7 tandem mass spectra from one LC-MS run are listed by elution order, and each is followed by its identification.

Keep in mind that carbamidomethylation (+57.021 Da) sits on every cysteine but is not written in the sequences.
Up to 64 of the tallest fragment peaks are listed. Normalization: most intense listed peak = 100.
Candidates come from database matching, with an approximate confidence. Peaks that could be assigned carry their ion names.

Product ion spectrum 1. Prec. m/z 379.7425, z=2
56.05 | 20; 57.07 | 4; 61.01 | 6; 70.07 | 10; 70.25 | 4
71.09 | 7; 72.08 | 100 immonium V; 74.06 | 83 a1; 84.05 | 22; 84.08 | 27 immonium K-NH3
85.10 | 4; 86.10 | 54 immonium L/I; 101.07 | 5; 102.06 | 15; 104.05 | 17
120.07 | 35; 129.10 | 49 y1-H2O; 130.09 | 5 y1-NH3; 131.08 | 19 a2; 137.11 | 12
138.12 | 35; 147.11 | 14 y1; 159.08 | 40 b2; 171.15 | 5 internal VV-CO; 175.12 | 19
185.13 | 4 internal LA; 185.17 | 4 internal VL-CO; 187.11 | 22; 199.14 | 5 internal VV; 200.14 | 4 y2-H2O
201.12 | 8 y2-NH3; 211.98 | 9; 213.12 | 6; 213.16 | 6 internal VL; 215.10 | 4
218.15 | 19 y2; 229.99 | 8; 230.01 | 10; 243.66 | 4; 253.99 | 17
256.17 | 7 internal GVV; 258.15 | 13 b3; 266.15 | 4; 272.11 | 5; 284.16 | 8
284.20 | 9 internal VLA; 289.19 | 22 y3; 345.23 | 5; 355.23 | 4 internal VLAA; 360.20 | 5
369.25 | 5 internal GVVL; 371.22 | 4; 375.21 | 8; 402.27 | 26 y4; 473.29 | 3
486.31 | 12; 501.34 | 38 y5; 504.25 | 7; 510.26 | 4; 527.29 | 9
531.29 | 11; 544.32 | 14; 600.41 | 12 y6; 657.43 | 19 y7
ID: TGVVLAAK, 0.99

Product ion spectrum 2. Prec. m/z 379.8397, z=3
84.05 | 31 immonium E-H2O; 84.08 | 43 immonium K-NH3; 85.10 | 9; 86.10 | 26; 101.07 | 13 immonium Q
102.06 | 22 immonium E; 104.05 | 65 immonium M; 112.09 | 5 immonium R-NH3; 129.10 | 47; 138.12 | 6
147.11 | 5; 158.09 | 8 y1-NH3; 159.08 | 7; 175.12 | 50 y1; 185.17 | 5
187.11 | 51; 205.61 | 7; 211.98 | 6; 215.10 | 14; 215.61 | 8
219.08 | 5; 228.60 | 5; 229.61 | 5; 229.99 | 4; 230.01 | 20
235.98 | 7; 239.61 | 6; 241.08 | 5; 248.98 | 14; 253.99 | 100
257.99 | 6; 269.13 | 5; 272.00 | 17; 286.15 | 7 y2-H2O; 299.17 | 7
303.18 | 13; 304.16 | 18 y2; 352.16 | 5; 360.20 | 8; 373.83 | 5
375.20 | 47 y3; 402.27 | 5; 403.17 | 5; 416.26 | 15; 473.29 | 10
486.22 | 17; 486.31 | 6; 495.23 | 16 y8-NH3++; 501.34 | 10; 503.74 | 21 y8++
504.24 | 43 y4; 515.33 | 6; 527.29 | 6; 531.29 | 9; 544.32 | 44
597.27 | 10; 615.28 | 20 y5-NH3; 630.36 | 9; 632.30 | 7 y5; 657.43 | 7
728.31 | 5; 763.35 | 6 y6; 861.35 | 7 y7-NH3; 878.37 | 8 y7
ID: MKDMQEAER, 0.99

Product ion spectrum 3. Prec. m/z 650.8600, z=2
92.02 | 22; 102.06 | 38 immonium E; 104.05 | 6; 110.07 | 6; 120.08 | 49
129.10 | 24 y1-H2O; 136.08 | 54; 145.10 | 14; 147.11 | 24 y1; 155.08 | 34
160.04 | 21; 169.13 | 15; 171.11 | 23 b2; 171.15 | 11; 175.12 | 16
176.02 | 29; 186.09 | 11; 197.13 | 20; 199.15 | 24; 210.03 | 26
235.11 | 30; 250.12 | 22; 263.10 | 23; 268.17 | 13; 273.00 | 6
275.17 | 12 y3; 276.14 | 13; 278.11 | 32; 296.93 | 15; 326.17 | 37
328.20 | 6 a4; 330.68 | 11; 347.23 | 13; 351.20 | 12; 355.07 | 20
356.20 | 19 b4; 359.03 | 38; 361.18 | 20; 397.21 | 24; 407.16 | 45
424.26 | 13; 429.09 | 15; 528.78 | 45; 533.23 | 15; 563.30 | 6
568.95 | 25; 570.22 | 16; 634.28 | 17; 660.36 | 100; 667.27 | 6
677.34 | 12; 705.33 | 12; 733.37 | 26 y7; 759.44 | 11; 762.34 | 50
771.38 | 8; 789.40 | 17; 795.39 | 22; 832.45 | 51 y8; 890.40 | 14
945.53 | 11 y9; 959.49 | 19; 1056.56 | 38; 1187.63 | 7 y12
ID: IGANIVETIDGAK, 0.90
Likely also present: NYEYPVEPGLEPSETVK (3+, m/z 650.98): b2 (278.11), y3 (347.23), b3 (407.16), b4 (570.22), y6 (660.36), b5 (667.27), y10 (1056.56)

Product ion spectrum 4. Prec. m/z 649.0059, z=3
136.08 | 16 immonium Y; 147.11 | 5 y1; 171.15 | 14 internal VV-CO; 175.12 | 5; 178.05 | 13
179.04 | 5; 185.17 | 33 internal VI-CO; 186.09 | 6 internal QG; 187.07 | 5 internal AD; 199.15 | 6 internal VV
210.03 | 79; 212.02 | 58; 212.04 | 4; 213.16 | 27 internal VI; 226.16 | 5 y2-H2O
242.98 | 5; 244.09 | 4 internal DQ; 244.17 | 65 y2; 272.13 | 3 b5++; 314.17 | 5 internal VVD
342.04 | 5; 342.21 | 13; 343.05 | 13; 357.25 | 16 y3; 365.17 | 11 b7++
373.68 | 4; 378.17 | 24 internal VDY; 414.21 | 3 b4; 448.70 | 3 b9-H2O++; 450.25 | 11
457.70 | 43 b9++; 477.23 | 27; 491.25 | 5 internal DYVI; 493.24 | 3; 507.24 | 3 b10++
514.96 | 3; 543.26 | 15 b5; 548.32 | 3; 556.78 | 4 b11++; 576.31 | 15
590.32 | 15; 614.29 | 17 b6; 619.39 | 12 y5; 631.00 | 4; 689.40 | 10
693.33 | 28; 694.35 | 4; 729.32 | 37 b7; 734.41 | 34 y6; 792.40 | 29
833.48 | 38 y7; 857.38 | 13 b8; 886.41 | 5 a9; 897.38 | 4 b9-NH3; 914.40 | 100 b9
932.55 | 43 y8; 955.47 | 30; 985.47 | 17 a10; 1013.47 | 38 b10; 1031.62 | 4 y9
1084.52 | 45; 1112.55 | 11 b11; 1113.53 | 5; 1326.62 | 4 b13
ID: DRAAEADQGVVVDYVIPK, 0.98

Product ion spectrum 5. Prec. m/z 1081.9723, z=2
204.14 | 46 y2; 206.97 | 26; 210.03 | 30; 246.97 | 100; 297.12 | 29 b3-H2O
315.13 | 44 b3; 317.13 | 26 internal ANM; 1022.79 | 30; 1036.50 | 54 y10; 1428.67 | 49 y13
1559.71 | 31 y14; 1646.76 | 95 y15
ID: EANMASMTYQGFVEGDDIGK, 0.90

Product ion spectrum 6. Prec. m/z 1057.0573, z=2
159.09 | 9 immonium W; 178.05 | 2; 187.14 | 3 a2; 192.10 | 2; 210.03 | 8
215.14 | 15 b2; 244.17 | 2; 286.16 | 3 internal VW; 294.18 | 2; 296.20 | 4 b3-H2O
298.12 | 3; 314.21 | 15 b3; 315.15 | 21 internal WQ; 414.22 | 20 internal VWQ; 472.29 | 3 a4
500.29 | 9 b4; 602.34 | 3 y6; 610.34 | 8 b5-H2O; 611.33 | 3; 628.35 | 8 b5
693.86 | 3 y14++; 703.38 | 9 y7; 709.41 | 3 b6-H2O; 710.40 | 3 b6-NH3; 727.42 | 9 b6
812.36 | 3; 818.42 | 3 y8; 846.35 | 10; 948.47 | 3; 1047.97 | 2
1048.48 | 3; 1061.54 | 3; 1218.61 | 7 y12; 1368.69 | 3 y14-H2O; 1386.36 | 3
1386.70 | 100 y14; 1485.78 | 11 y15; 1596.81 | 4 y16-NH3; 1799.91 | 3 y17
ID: TLVWQVPAGTLEDTGPLGMK, 0.90

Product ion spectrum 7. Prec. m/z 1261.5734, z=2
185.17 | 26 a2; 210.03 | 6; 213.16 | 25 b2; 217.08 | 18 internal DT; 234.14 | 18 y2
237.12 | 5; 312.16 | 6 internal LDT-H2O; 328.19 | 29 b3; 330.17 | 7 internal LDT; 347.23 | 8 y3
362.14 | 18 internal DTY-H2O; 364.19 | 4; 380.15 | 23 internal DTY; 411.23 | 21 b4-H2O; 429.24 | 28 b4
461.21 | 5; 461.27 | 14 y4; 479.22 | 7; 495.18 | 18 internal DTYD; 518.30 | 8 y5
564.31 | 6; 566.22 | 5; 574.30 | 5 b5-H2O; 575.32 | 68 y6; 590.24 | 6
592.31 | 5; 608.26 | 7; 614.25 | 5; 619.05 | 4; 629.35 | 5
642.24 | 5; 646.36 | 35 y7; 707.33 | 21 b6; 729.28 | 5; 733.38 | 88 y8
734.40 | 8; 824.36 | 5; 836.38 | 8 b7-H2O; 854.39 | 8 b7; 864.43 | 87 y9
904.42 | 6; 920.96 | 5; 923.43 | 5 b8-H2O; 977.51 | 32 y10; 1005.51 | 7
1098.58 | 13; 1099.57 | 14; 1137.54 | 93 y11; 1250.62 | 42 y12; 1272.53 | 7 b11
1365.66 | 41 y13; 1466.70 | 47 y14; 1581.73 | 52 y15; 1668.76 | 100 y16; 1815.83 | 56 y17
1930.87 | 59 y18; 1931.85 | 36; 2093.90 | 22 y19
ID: VLDTYDFSDTDICIMSAGGNISK, 0.99

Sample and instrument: Cleavage enzyme: trypsin. Acquisition was done on Q Exactive.